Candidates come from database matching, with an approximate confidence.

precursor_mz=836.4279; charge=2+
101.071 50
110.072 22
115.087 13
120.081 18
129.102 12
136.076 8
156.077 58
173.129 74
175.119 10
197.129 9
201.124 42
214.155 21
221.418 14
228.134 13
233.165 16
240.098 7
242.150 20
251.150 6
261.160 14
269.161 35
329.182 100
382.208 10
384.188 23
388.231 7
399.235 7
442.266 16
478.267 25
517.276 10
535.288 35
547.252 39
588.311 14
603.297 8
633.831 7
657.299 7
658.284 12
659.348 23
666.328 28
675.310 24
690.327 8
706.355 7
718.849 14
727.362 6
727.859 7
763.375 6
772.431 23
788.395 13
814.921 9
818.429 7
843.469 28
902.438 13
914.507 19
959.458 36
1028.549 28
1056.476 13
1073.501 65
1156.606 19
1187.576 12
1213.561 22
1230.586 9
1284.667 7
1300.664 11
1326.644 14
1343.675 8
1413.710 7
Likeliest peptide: TVQLR[+0.9840]NGNLQYDLH
How sure: 99%
PTMs: citrullination on R5; Chemical formula: C72H114N22O24; Share of listed intensity explained: 62%; Backbone bonds with an ion: 12 of 13; Protein: Gelsolin (GSN, P06396); Position in protein: 100-113; Protein's organism: Homo sapiens; Precursor neutral mass: 1670.841 Da
Labelled peaks:
| m/z | ion |
|---|---|
| 329.182 | b3 |
| 173.129 | a2 |
| 1073.501 | y9 |
| 156.077 | y1 |
| 101.071 | Q immonium |
| 201.124 | b2 |
| 547.252 | y4 |
| 959.458 | y8 |
| 269.161 | y2 |
| 675.310 | y5 |
| 384.188 | y3 |
| 110.072 | H immonium |
| 1213.561 | y10-NH3 |
| 214.155 | int QL-CO |
| 242.150 | int QL |
| 442.266 | b4 |
| 1326.644 | y11-NH3 |
| 788.395 | y6 |
| 902.438 | y7 |
| 1056.476 | y9-NH3 |
| 228.134 | int VQ |
| 658.284 | y5-NH3 |
| 1230.586 | y10 |
| 136.076 | Y immonium |
| 1343.675 | y11 |
| 399.235 | int QLR[+0.9840] |
| 727.859 | y12-NH3^2 |
| 657.299 | y5-H2O |
| 727.362 | y12-H2O^2 |
| 251.150 | y2-H2O |

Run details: Sampled organism(s): Homo sapiens. Fragmentation = HCD.